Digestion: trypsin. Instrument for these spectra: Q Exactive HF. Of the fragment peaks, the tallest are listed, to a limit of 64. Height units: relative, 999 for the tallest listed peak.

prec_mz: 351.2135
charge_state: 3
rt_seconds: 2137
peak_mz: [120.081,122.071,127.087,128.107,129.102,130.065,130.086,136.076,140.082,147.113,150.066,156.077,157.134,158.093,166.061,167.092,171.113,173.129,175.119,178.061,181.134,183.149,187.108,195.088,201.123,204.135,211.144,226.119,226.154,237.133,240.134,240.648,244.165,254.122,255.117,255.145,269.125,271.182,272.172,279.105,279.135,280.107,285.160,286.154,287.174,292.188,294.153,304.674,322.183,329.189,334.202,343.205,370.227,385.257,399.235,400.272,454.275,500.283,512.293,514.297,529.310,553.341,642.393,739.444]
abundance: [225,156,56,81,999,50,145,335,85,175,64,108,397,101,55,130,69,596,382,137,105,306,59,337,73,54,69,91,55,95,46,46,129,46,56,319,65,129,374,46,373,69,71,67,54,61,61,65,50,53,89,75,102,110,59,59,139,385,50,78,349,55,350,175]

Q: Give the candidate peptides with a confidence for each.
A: ALGAPIERPK (confidence 0.99)

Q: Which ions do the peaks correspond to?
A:
129.102  y1-H2O
130.086  y1-NH3
147.113  y1
157.134  a2
226.154  y2-H2O
244.165  y2
370.227  y6++
529.310  y4
642.393  y5
739.444  y6

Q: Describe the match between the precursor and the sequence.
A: m/z calculated: 351.2135. Resulting error: +0.1 ppm.

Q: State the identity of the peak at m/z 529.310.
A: m/z 529.310 is due to y4, that is, the last 4 residues (ERPK), charge 1+.

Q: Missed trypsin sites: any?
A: None were missed.

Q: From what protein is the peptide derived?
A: Citrate synthase, mitochondrial (cit-1, P51044, Aspergillus niger), residues 450 to 459 (other genes whose proteins hold it: 10).